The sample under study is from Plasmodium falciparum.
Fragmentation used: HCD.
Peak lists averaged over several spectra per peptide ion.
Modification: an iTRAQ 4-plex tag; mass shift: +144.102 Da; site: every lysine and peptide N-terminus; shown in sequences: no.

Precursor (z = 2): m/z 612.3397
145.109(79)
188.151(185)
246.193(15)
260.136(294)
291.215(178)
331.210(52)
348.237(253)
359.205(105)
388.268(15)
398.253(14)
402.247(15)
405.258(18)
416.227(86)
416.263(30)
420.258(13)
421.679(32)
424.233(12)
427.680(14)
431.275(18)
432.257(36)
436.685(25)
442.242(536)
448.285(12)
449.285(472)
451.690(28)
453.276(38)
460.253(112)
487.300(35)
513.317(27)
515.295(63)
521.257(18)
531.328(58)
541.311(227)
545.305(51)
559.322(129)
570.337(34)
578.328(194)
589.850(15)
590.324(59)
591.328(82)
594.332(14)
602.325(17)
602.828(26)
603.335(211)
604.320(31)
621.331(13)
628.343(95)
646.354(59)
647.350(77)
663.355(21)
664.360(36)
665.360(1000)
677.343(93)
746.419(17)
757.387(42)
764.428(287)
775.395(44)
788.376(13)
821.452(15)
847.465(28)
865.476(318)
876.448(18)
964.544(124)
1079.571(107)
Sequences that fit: {"DVTVSETGK": "almost certain"}
Chemical formula: C46[13C]6H90N12[15N]2O19; Calculated mass: 1222.6649 Da; Explained intensity: 80%
Assigned peaks:
145.109(79) = cleaved tag
188.151(185) = ?
246.193(15) = ?
260.136(294) = b1
291.215(178) = y1
331.210(52) = a2
348.237(253) = y2
359.205(105) = b2
388.268(15) = ?
398.253(14) = ?
402.247(15) = ?
405.258(18) = ?
416.227(86) = ?
416.263(30) = ?
420.258(13) = ?
421.679(32) = ?
424.233(12) = y7-H2O^2+
427.680(14) = ?
431.275(18) = y3-H2O
432.257(36) = a3
436.685(25) = ?
442.242(536) = b3-H2O
448.285(12) = ?
449.285(472) = y3
451.690(28) = ?
453.276(38) = ?
460.253(112) = b3
487.300(35) = ?
513.317(27) = ?
515.295(63) = ?
521.257(18) = ?
531.328(58) = a4
541.311(227) = b4-H2O
545.305(51) = ?
559.322(129) = b4
570.337(34) = ?
578.328(194) = y4
589.850(15) = ?
590.324(59) = ?
591.328(82) = ?
594.332(14) = ?
602.325(17) = ?
602.828(26) = ?
603.335(211) = p-H2O^2+
604.320(31) = ?
621.331(13) = ?
628.343(95) = b5-H2O
646.354(59) = b5
647.350(77) = y5-H2O
663.355(21) = ?
664.360(36) = ?
665.360(1000) = y5
677.343(93) = ?
746.419(17) = y6-H2O
757.387(42) = b6-H2O
764.428(287) = y6
775.395(44) = b6
788.376(13) = ?
821.452(15) = ?
847.465(28) = y7-H2O
865.476(318) = y7
876.448(18) = b7
964.544(124) = y8
1079.571(107) = ?